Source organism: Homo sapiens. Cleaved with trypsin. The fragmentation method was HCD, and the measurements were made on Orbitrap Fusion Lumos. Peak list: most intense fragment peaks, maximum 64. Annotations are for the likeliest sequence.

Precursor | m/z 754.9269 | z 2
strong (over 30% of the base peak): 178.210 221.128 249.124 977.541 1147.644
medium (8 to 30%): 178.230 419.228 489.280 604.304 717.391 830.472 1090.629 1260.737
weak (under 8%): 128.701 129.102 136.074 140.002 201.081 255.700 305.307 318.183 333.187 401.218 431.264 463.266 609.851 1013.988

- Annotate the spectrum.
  {"221.13": "a2", "249.12": "b2", "318.18": "internal FIG", "333.19": "y3", "401.22": "b4-H2O", "419.23": "b4", "431.26": "internal FIGI", "489.28": "y5", "604.30": "y6", "717.39": "y7", "830.47": "y8", "977.54": "y9", "1090.63": "y10", "1147.64": "y11", "1260.74": "y12"}

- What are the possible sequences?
  TFIGIFLIDGVTGR, 99%

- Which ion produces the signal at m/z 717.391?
  m/z 717.391 is identified as y7, representing the last 7 residues (IDGVTGR), charge 1+.

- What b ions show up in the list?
  b2 and b4.